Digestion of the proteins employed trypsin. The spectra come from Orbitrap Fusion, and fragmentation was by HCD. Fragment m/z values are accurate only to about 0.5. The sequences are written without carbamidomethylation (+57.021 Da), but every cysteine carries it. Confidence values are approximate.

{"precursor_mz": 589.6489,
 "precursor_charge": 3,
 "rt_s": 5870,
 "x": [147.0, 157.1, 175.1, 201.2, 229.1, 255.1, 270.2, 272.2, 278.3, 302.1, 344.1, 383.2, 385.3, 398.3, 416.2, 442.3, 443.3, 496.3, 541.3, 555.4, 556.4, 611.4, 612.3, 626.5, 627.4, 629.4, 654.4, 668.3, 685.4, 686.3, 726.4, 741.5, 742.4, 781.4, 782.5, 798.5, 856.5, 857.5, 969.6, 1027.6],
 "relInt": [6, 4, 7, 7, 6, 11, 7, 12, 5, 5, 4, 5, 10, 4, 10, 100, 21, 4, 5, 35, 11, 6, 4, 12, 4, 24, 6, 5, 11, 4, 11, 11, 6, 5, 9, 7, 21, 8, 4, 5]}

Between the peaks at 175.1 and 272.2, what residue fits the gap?
gap=97.1; residue=proline (P); residue mass=97.1

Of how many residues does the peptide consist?
17 amino acid residues.

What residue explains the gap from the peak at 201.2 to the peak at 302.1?
The spacing comes out at 100.9. That corresponds to threonine (T), residue mass 101.0.

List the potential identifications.
  ISTNPGDILDDAIGLPR [firm, 99%]

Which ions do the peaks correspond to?
mz,ion
157.1,y1-H2O
175.1,y1
201.2,b2
255.1,y2-NH3
272.2,y2
278.3,y5^2
302.1,b3
385.3,y3
398.3,b4-H2O
416.2,b4
442.3,y4
443.3,y4 M+1
496.3,b5-NH3
555.4,y5
556.4,y5 M+1
626.5,y6
627.4,y6 M+1
654.4,b13-H2O^2
668.3,b7-NH3
685.4,b7
686.3,b7 M+1
741.5,y7
742.4,y7 M+1
781.4,b8-NH3
798.5,b8
856.5,y8
857.5,y8 M+1
969.6,y9

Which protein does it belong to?
Catalase (NS258_12960, A0A147J6H7, Sphingomonas sanguinis), residues 97 to 113 (other genes whose proteins hold it: 4).

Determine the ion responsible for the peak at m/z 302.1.
Identity of m/z 302.1: b3 - the first 3 residues (IST), charge 1+.

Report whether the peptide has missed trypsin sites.
Zero.

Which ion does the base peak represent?
m/z 442.3 is y4: the last 4 residues (GLPR), charge 1+.